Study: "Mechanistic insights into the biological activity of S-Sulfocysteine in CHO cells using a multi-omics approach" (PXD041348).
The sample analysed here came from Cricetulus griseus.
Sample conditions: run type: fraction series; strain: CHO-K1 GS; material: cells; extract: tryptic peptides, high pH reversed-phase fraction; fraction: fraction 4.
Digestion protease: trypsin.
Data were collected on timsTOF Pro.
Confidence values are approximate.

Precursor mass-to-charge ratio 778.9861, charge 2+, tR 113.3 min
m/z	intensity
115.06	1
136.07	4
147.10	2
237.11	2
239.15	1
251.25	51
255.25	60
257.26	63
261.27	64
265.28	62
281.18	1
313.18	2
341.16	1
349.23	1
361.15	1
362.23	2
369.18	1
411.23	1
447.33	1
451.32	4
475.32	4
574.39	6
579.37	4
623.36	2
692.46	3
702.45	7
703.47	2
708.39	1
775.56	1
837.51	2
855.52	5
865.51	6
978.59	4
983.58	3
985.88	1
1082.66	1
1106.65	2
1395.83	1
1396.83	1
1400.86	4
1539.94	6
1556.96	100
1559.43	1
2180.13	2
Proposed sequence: (+304.21)-GIVQYLQK(+304.21) 0.90
Mods: a TMTpro tag on the N-terminus and a TMTpro tag on K8
Matched intensity: 32%
Bonds covered: 7 of 7
Organism: Cricetulus griseus
Observed mass: 1555.958 Da
Residues the ladder does not order: none
Fragment assignments: y1 at 451.32, y2 at 579.37, y3 at 692.46, y4 at 855.52, y5 at 983.58, y6 at 1082.66, b1 at 362.23, b2 at 475.32, b3 at 574.39, b4 at 702.45, b5 at 865.51, b6 at 978.59, b7 at 1106.65, y4-18 at 837.51, a2 at 447.33, p at 1556.96, Y immonium at 136.07